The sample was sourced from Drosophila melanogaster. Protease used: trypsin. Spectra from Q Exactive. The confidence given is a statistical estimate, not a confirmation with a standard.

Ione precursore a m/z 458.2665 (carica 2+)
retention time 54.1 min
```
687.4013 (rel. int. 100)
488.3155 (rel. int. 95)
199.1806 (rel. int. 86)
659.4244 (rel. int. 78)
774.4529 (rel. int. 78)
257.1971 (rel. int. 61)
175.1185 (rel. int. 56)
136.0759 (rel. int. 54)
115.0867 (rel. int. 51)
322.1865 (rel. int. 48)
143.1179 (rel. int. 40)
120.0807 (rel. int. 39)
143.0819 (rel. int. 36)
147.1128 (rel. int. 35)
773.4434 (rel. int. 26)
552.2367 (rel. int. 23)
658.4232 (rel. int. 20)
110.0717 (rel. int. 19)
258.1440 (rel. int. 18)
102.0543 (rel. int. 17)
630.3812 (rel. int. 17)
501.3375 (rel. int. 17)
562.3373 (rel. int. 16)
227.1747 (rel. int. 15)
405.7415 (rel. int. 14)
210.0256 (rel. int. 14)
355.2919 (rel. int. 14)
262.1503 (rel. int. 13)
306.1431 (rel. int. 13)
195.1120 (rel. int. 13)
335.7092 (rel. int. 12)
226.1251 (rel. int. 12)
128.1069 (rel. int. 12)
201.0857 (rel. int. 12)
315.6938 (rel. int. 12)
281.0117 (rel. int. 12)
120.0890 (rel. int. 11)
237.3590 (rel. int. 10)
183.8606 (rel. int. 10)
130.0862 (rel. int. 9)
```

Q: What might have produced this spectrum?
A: AADGLLLSR
Conf.: 0.98

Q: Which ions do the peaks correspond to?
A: y1 = 175.12, y2 = 262.15, y4 = 488.32, y6 = 658.42, y7 = 773.44, b2 = 143.08, a2 = 115.09

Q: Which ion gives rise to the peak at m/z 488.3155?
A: The peak at m/z 488.3155 is assigned to y4, which represents the last 4 residues (LLSR), charge 1+.

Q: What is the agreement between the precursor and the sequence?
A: Since the calculated m/z is 458.2665, the error works out to -0.1 ppm.

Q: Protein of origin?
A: Pyruvate kinase (Pykl2, Q9VQH0), residues 271 to 279.